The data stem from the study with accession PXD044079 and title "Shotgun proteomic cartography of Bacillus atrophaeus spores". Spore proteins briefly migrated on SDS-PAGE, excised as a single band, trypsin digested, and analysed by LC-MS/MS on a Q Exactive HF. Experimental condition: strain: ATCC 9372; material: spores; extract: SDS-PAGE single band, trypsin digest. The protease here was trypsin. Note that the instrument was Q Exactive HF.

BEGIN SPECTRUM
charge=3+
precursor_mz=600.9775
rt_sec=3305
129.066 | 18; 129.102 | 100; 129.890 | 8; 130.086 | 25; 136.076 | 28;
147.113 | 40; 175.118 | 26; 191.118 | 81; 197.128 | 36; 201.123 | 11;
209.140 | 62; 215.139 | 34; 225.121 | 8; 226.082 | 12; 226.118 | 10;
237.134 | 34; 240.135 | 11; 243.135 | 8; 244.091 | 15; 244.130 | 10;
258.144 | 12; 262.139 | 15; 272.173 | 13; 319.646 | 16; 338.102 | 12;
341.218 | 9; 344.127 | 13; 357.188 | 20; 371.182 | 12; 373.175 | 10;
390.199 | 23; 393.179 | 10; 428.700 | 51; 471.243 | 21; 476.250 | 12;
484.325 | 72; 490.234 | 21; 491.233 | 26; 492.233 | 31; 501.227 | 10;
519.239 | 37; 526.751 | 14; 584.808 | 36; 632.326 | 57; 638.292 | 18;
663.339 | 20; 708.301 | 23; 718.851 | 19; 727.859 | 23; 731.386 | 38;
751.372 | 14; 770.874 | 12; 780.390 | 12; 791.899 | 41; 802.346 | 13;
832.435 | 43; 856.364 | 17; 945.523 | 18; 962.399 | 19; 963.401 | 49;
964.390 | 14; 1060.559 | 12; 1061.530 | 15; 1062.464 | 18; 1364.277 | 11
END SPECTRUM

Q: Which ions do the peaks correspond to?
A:
- y1-H2O+, 129.10
- a2+, 191.12
- y5+, 632.33
- b8++, 428.70
- y7+, 832.44
- y14++, 791.90
- y1+, 147.11
- y6+, 731.39
- y4+, 519.24
- y1-NH3+, 130.09
- y13++, 727.86
- y3+, 390.20
- y6-H2O++, 357.19
- y12++, 663.34
- y13-H2O++, 718.85
- y8+, 945.52
- y9+, 1060.56
- y2-H2O+, 258.14
- b7++, 371.18
- b4+, 476.25
- y4-H2O+, 501.23
- y3-NH3+, 373.18

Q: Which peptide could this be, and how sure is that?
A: AFKEAGHDLTVIENEK (99%)